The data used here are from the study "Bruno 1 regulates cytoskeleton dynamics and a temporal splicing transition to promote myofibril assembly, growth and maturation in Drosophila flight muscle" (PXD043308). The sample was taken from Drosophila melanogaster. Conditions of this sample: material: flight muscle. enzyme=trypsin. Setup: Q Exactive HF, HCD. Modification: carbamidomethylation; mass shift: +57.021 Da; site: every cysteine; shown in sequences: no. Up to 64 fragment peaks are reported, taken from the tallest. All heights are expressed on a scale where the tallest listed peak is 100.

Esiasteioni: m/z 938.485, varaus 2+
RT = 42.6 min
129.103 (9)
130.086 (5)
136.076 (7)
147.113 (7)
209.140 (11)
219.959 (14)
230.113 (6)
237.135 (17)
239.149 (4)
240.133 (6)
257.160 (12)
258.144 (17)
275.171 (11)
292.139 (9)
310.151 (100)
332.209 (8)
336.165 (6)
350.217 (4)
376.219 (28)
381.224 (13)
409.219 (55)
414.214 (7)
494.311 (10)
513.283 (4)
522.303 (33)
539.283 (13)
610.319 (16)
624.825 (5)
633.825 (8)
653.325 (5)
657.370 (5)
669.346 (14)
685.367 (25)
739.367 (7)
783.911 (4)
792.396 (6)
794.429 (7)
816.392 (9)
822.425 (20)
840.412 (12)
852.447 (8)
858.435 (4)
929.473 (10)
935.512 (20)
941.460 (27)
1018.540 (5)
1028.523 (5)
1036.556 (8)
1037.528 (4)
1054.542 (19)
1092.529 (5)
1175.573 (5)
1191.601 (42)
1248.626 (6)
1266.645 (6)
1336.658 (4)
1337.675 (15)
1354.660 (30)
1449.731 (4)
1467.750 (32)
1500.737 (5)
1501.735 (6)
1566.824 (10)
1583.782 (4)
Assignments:
147.11	y1
275.17	y2
376.22	y3
539.28	y4
610.32	y5
739.37	y6
840.41	y7
941.46	y8
1054.54	y9
1191.60	y10
1354.66	y11
1467.75	y12
1566.82	y13
783.91	y13++
852.45	y14++
310.15	b3
409.22	b4
522.30	b5
685.37	b6
822.43	b7
935.51	b8
1036.56	b9
1266.65	b11
633.83	b11++
1337.68	b12
669.35	b12++
1500.74	b13
129.10	y1-H2O
130.09	y1-NH3
257.16	y2-H2O
258.14	y2-NH3
1336.66	y11-H2O
1449.73	y12-H2O
292.14	b3-H2O
1018.54	b9-H2O
1248.63	b11-H2O
624.83	b11-H2O++
1583.78	b14-H2O
792.40	b14-H2O++
381.22	a4
494.31	a5
657.37	a6
794.43	a7
929.47	precursor-H2O++
209.14	internal HV-CO
230.11	internal TQ
237.14	internal HV
350.22	internal HVL
414.21	internal LYH
513.28	internal HVLY
136.08	immonium Y
1501.74	b13 iso1
Possible peptides:
  TAHVLYHITTEAYTQK (99%)
PTMs: none | Chemical formula: C85H130N22O26 | Order taken from the database: T1-A2